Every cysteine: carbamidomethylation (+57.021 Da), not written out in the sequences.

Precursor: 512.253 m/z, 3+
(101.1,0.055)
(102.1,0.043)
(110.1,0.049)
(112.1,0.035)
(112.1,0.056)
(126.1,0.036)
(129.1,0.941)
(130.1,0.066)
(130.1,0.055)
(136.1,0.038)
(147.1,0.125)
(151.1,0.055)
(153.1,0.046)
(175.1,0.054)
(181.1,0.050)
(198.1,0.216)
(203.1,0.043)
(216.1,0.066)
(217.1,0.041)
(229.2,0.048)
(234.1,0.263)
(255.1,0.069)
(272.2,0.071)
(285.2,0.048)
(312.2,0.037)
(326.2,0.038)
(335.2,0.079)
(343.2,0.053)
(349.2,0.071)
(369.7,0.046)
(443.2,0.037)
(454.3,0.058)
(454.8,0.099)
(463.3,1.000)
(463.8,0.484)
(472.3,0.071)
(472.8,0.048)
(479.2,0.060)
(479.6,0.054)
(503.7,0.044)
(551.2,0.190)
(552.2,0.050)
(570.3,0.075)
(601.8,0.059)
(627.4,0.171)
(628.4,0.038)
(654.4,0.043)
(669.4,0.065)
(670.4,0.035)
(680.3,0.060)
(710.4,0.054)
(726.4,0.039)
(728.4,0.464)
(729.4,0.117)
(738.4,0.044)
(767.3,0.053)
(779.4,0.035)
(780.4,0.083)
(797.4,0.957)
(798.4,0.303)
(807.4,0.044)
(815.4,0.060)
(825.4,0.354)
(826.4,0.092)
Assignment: KS(ph)GMQIALNDHLK (0.90)
PTMs: phosphorylation on S2; Formula: C62H108N19O22PS; Calculated monoisotopic mass: 1533.7375 Da; Explained intensity: 32%; Backbone bonds with an ion: 1 of 12; Measured neutral mass: 1533.737 Da
Fragment ions:
- 101.1: a1
- 110.1: immonium H
- 129.1: y1-H2O
- 147.1: y1
- 198.1: b2-H3PO4
- 255.1: b3-H3PO4
- 463.3: b9-H3PO4²⁺
- 627.4: b6-H3PO4
- 628.4: b6-H3PO4 isotope

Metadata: The specimen is from Homo sapiens. Conditions of this sample: material: cultured cells (cell line). The mass spectrometer used for acquisition was Q Exactive HF. Fragment tolerance: 0.5 m/z.